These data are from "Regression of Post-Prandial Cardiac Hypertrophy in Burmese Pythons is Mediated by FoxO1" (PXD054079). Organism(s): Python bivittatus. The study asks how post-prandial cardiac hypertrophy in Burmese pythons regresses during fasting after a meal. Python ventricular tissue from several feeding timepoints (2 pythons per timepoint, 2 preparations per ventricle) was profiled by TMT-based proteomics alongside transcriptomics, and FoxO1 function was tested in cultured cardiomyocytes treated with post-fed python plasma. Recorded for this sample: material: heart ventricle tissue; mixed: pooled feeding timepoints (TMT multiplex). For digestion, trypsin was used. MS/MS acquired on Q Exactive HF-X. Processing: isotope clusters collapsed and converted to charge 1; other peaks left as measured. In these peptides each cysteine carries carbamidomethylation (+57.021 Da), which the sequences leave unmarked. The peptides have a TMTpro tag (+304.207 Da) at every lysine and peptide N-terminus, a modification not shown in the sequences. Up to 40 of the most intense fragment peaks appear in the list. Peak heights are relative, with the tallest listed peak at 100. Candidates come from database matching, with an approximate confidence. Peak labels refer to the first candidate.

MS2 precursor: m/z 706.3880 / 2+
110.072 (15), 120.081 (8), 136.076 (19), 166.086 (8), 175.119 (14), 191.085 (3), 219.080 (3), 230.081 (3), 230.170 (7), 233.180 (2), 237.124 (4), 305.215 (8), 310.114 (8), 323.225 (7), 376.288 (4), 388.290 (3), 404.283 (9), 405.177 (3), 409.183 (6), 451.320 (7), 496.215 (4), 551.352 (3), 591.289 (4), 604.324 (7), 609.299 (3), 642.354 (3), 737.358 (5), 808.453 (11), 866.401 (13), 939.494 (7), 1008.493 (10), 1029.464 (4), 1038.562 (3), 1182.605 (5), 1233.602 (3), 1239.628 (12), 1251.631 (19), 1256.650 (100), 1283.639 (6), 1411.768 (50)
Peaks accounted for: 175.12 y1 | 604.32 y5 | 1008.49 y8 | 404.28 b1 | 551.35 b2 | 808.45 b4 | 939.49 b5 | 1038.56 b6 | 376.29 a1 | 1411.77 precursor | 120.08 imm F | 305.22 intact tag
Proposed sequence: VFQEMVAQR
Probability correct: 0.99
Molecular formula: C56[13C]7H103N15[15N]2O17S
Monoisotopic mass: 1410.7614 Da
Intensity explained: 33%
Bond coverage: 6 of 8
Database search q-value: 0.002
From protein: Spectrin beta chain, erythrocytic-like (LOC103067093, A0A9F2WA83)
Organism: Python bivittatus
Neutral mass: 1410.761 Da
Residues the ladder does not order: Q3-E4, A7-Q8